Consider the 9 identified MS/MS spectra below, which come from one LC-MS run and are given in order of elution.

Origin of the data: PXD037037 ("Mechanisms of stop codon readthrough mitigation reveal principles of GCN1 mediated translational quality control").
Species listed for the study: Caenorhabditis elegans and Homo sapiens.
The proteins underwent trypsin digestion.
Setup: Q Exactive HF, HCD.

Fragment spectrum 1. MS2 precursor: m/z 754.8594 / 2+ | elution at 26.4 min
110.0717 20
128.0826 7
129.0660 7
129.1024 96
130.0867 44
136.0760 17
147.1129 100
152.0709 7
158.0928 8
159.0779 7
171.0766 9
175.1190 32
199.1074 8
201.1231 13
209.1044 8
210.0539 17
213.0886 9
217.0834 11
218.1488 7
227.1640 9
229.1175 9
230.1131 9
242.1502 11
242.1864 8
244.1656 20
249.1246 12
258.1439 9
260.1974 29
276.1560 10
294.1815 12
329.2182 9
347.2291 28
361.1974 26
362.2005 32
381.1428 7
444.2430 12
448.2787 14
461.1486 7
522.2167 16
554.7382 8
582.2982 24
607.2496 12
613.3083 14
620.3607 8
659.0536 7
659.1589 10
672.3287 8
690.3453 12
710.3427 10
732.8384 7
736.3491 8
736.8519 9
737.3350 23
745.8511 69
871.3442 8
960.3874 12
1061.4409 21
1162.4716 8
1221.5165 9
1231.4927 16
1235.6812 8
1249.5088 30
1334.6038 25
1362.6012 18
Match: ESEEREEATTSLK (prob. 99%)
Explained intensity: 56%; Protein: HECT-type E3 ubiquitin transferase (eel-1, U4PBY0); Location: 2201-2213; Protein's organism: Caenorhabditis elegans
Assigned peaks: y(1) 147.11, y(1)-H2O 129.10, precursor-H2O 2+ 745.85, y(1)-NH3 130.09, b(11) 1249.51, y(2) 260.20, y(3) 347.23, a(12) 1334.60, y(10) 2+ 582.30, b(9) 1061.44, b(12) 1362.60, b(9)-H2O 2+ 522.22, b(11)-H2O 1231.49, y(4) 448.28, int. SL 201.12, b(8) 960.39, y(12) 2+ 690.35, b(2) 217.08, a(11) 1221.52, y(3)-H2O 329.22, b(7)-H2O 871.34, y(6) 620.36, y(2)-H2O 242.19

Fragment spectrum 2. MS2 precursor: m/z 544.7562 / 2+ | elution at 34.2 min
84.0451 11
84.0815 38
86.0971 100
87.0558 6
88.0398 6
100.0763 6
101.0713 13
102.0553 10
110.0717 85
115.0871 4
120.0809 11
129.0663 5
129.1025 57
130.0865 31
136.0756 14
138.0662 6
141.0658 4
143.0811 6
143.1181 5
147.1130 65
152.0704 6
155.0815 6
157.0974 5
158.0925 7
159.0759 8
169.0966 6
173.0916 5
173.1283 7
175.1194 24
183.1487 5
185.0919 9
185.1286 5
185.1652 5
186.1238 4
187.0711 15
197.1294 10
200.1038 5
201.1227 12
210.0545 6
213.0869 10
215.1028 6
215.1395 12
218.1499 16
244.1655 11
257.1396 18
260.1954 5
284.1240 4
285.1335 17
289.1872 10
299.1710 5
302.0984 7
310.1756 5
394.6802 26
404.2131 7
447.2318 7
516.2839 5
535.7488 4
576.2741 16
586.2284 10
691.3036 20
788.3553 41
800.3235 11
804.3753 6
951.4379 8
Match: HFDDAVDAAK (prob. 99%)
Explained intensity: 45%; Protein: Plant Late Embryo Abundant (LEA) related (lea-1, H2FLL1); Location: 860-869; Protein's organism: Caenorhabditis elegans
Assigned peaks: imm. H 110.07, y(1) 147.11, y(1)-H2O 129.10, imm. K-NH3 84.08, y(1)-NH3 130.09, a(2) 257.14, b(2) 285.13, y(2) 218.15, y(2)-NH3 201.12, b(7) 800.32, imm. F 120.08, b(5) 586.23, y(3) 289.19, y(9) 951.44, int. DDA 302.10, y(4) 404.21, y(8) 804.38, imm. D 88.04, precursor-H2O 2+ 535.75

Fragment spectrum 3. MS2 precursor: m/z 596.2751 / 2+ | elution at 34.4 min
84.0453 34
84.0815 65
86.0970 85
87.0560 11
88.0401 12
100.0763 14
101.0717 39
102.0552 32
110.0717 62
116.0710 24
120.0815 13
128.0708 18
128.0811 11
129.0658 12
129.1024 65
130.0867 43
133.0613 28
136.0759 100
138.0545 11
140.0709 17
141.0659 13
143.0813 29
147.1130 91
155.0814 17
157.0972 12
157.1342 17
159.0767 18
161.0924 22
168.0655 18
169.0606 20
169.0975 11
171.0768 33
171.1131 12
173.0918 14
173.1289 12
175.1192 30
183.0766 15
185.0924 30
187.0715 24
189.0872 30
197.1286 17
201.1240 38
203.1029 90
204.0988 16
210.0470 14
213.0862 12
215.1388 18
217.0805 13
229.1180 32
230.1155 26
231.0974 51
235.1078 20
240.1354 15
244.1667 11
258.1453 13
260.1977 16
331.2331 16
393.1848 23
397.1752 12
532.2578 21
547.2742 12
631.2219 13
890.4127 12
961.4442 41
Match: TEADEDEAALK (prob. 99%)
Explained intensity: 39%; Protein: Smu-2 suppressor of mec-8 and unc-52 protein (smu-2, Q9N4U5); Location: 72-82; Protein's organism: Caenorhabditis elegans
Assigned peaks: y(1) 147.11, a(2) 203.10, imm. L/I 86.10, y(1)-H2O 129.10, imm. K-NH3 84.08, b(2) 231.10, y(1)-NH3 130.09, y(9) 961.44, imm. E-H2O 84.05, imm. E 102.06, y(3) 331.23, y(2) 260.20, b(2)-H2O 213.09, y(8) 890.41, imm. D 88.04

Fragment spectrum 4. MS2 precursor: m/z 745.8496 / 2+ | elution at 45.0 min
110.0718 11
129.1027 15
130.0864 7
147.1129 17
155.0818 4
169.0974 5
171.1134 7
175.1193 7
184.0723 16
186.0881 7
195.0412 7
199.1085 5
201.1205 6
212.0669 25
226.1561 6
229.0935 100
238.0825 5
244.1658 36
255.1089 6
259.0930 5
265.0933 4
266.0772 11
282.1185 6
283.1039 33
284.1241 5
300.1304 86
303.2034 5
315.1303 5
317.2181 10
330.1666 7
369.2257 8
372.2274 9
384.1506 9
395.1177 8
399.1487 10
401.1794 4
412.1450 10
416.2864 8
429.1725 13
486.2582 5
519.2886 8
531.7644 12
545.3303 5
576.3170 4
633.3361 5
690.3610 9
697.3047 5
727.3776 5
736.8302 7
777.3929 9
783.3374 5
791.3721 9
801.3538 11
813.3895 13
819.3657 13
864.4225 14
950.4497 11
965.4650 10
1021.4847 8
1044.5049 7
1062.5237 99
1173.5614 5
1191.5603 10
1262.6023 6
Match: NNAEPTSSGGGFGAPK (prob. 99%)
Explained intensity: 71%; Protein: DEAD-box ATP-dependent RNA helicase rde-12 (rde-12, P90897); Location: 875-890; Protein's organism: Caenorhabditis elegans
Assigned peaks: b(2) 229.09, y(12) 1062.52, b(3) 300.13, y(2) 244.17, b(3)-NH3 283.10, b(2)-NH3 212.07, y(1) 147.11, y(1)-H2O 129.10, y(10) 864.42, b(4) 429.17, y(12) 2+ 531.76, y(11) 965.47, b(4)-NH3 412.15, y(13) 1191.56, y(8) 690.36, y(4) 372.23, y(9) 777.39, y(5) 519.29, y(12)-H2O 1044.50, int. PT-CO 171.11, y(1)-NH3 130.09, int. NA 186.09, y(14) 1262.60, b(3)-H2O 282.12, y(2)-H2O 226.16, int. PT 199.11, y(13)-H2O 1173.56, int. AP 169.10, y(7) 633.34, int. NAE 315.13, a(4) 401.18, y(6) 576.32

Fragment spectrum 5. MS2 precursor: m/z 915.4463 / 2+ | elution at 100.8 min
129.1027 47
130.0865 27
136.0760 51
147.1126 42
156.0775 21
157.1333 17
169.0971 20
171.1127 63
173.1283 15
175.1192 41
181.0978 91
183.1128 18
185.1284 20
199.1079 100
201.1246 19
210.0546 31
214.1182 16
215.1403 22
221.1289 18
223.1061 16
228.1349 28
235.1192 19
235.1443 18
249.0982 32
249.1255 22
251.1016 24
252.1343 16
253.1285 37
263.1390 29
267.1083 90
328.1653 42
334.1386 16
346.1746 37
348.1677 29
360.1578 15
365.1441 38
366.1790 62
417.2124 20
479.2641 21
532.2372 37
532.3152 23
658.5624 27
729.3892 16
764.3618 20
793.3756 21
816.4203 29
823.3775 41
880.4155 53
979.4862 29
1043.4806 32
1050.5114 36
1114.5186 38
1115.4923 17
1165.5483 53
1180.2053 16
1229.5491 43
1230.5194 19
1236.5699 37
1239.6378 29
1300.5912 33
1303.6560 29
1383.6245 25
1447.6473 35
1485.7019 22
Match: IAPTFADAYSNM[+15.9949]GNTLK (prob. 99%)
Explained intensity: 40%; Protein: UDP-N-acetylglucosamine--peptide N-acetylglucosaminyltransferase (ogt-1, O18158); Location: 494-510; Protein's organism: Caenorhabditis elegans
Assigned peaks: y(8) 880.42, y(11)-CH4SO 1165.55, imm. Y 136.08, y(1)-H2O 129.10, y(11) 1229.55, y(1) 147.11, int. PTF-H2O 328.17, y(15) 2+ 823.38, y(10) 1114.52, int. YSN 365.14, int. PTF 346.17, int. PTFAD 532.24, y(13) 1447.65, y(12) 1300.59, y(9) 1043.48, y(8)-CH4SO 816.42, y(9)-CH4SO 979.49, y(1)-NH3 130.09, y(5) 532.32, b(2) 185.13, int. APTF 417.21, a(2) 157.13, y(7)-CH4SO 729.39, int. FAD 334.14

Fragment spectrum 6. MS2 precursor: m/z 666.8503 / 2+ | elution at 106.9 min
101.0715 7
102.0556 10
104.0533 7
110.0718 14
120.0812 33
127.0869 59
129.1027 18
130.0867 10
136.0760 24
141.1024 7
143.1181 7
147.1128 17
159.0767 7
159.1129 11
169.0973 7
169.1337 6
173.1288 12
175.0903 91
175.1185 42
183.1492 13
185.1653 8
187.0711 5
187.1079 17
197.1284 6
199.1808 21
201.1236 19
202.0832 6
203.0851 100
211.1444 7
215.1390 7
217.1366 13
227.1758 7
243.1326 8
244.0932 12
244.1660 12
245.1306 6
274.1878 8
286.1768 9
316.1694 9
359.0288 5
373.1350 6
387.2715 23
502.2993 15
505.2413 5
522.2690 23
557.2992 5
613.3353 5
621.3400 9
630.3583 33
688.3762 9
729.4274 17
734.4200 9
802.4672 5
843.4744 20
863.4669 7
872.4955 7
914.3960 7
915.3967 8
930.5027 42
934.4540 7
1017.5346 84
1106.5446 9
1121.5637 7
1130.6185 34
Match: AMLSSNVQDLVR (prob. 99%)
Explained intensity: 56%
Assigned peaks: b(2) 203.09, a(2) 175.09, y(9) 1017.53, y(8) 930.50, y(1) 175.12, y(10) 1130.62, y(5) 630.36, y(3) 387.27, y(7) 843.47, int. LS 201.12, y(6) 729.43, y(4) 502.30, int. ML-CO 217.14, int. LS-CO 173.13, int. QD 244.09, b(3) 316.17, y(2) 274.19, imm. M 104.05, imm. Q 101.07, int. SN 202.08, int. ML 245.13, y(10)-NH3 2+ 557.30, y(5)-NH3 613.34

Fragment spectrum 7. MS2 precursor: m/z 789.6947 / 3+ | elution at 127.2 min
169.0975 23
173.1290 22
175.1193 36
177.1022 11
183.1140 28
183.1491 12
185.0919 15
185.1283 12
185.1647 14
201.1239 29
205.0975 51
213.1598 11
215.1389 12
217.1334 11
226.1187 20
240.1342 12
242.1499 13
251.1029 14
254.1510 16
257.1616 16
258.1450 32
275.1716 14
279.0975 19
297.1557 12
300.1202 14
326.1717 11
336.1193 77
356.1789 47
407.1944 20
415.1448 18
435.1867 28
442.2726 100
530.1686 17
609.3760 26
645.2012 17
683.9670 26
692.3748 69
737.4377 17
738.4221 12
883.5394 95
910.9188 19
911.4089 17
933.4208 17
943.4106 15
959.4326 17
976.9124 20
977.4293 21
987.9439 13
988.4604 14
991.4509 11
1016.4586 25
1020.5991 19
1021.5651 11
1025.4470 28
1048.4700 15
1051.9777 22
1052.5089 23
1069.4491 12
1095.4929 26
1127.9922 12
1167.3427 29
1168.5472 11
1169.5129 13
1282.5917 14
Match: FGLPSDDDDEYDDPRELIQK (prob. 90%)
Explained intensity: 32%; Protein: Hyaluronan/mRNA-binding protein domain-containing protein (vig-1, H2KYR1); Location: 13-32; Protein's organism: Caenorhabditis elegans
Assigned peaks: y(7) 2+ 442.27, y(7) 883.54, b(2) 205.10, y(2)-NH3 258.15, y(17) 2+ 1025.45, int. PRELI 609.38, y(17) 3+ 683.97, y(16) 2+ 976.91, int. PSDD 415.14, int. PSDDDD 645.20, y(2)-H2O 257.16, y(2) 275.17, int. PSD 300.12, a(2) 177.10

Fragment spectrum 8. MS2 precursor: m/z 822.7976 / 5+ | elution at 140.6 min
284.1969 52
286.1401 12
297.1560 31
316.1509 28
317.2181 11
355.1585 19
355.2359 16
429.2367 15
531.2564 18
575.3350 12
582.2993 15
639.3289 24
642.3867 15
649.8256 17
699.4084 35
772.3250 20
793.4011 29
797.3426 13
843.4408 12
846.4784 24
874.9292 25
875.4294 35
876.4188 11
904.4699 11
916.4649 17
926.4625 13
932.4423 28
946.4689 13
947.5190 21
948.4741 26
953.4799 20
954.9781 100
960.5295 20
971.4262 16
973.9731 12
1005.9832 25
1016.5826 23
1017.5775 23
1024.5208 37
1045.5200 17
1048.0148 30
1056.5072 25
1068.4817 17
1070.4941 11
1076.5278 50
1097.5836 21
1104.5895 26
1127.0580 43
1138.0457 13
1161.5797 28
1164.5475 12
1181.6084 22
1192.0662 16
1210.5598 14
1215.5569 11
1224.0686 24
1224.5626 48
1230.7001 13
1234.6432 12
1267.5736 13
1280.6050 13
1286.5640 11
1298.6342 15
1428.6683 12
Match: ALVAQSDATM[+15.9949]HLPAQIGDYTDFYSSIHHATNVGIM[+15.9949]FR (prob. 90%)
Explained intensity: 46%; Protein: Fumarylacetoacetase (fah-1, Q94272); Location: 107-143; Protein's organism: Caenorhabditis elegans
Assigned peaks: b(3) 284.20, y(21) 2+ 13C 1224.56, y(9) 1024.52, y(15) 2+ 13C 875.43, int. PAQ 297.16, y(14) 2+ 793.40, y(10) 1161.58, y(16) 2+ 948.47, y(18) 2+ 1056.51, y(17) 2+ 1005.98, y(15) 2+ 874.93, y(5) 639.33, y(21) 2+ 1224.07, y(10)-CH4SO 1097.58, y(8) 953.48, y(9)-CH4SO 960.53, y(11) 2+ 649.83, y(16)-CH4SO 2+ 916.46, b(4) 355.24, y(21)-CH4SO 2+ 1192.07, y(11) 1298.63, y(4) 582.30, y(19) 2+ 1138.05, y(22) 2+ 1280.61, y(25) 2+ 1428.67, y(11)-CH4SO 1234.64, y(5)-CH4SO 575.34, int. IGD 286.14, y(21)-NH3 2+ 1215.56

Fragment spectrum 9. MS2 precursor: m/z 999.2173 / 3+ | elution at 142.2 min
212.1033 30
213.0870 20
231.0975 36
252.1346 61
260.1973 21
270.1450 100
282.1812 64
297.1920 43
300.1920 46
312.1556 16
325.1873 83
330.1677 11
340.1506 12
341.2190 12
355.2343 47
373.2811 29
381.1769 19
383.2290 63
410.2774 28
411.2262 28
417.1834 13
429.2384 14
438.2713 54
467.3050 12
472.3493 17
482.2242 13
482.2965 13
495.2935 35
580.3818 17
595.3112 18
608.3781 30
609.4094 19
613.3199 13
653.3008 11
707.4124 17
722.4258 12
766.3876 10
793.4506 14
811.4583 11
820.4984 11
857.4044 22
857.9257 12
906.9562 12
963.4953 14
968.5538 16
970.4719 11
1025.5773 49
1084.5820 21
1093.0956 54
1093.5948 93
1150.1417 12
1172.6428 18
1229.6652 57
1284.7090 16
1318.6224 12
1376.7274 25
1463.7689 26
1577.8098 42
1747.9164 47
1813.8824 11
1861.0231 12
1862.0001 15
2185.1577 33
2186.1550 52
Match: VVTEPTALPGGLIGINSFGFGGSNTHVILK (prob. 99%)
Explained intensity: 65%; Protein: Fatty acid synthase (fasn-1, P91871); Location: 412-441; Protein's organism: Caenorhabditis elegans
Assigned peaks: int. PTA 270.15, y(22) 2+ 13C 1093.59, int. LPGG 325.19, b(3)-H2O 282.18, int. PTAL 383.23, int. PTA-H2O 252.13, y(12) 1229.67, y(22) 2+ 1093.10, int. PGGLI 438.27, y(10) 1025.58, y(17) 1747.92, b(3) 300.19, y(15) 1577.81, int. PGGLIG 495.29, int. PGG 212.10, y(3) 373.28, b(4)-H2O 411.23, y(14) 1463.77, y(13) 1376.73, y(22)-NH3 2+ 1084.58, y(2) 260.20, y(5) 609.41, y(11) 1172.64, y(4) 472.35, y(9) 968.55, int. VTE-H2O 312.16, b(4) 429.24, b(8)-H2O 793.45, int. GGLI 341.22, b(8) 811.46, int. VTE 330.17